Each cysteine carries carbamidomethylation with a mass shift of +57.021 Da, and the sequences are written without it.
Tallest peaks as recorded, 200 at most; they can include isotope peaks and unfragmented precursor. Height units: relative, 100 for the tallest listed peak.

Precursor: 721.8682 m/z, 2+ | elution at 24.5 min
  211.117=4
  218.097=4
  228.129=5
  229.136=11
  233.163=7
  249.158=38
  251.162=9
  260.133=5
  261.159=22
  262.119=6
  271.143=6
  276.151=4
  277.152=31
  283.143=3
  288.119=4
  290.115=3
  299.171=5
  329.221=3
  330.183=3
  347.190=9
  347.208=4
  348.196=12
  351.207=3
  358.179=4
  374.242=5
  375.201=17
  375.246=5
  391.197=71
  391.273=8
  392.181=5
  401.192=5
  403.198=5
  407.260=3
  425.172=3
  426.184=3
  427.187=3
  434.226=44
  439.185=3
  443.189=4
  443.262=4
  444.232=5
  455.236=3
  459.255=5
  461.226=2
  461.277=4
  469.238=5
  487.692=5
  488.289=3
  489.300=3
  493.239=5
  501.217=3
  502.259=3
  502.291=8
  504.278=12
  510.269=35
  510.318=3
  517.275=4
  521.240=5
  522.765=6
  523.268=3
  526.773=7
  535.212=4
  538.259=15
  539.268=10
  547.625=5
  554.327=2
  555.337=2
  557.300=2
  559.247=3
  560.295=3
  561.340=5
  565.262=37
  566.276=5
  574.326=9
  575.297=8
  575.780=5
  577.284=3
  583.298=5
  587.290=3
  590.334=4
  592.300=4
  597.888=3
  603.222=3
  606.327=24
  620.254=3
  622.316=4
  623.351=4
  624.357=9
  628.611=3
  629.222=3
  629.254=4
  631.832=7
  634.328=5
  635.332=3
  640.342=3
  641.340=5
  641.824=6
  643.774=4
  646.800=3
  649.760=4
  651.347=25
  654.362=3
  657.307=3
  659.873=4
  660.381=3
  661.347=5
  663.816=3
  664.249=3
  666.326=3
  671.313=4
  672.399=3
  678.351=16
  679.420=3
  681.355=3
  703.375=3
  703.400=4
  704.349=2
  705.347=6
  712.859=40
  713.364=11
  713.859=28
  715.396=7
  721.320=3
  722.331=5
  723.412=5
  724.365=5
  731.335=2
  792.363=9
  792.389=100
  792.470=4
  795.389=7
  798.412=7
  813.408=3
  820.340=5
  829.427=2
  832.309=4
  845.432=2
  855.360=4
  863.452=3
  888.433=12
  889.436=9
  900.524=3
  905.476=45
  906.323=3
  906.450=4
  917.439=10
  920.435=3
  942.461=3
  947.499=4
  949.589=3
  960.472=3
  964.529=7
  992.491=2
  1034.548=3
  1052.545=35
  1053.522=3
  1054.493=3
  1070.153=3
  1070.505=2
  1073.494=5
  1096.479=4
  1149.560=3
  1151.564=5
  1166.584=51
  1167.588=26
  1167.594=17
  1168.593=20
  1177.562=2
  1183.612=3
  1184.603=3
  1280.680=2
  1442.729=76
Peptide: YLNFLNLMSAEK
Match confidence: confident
Modified residues: none | Chemical formula: C66H103N15O19S | Share of listed intensity explained: 60% | Protein match: Vacuolar fusion protein CCZ1 (CCZ1, P38273) | Position in protein: 595-606 | Protein's organism: Saccharomyces cerevisiae | Neutral mass: 1441.722 Da | Order not fixed by the main ion series: E11-K12
Fragment annotation:
233.163	internal FL-CO
249.158	a2
261.159	internal FL
262.119	internal NF
276.151	y2
277.152	b2
288.119	internal SAE
290.115	internal MSA
347.190	y3
375.201	internal LNF
391.197	b3
403.198	internal LMSA
434.226	y4
444.232	y8-H2O++
488.289	internal LNFL
510.269	a4
521.240	b4-NH3
526.773	y9++
538.259	b4
539.268	b4 isotope
565.262	y5
623.351	a5
631.832	y11-NH3++
634.328	b5-NH3
635.332	b5-NH3 isotope
640.342	y11++
651.347	b5
678.351	y6
712.859	prec-H2O++
713.364	prec-H2O++ isotope
792.389	y7
888.433	y8-NH3
889.436	y8-NH3 isotope
905.476	y8
992.491	b8-NH3
1034.548	y9-H2O
1052.545	y9
1149.560	b10-H2O
1166.584	y10
1167.588	y10 isotope
1167.594	y10 isotope
1168.593	y10 2nd isotope
1442.729	prec

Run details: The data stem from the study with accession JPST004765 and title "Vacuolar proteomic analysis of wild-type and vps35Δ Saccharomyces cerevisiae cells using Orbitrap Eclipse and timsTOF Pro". The analysed material came from Saccharomyces cerevisiae. Conditions of this sample: strain: BY4741; material: isolated vacuoles; genotype: vps35 deletion; time: stationary phase. The peptides result from digestion with trypsin.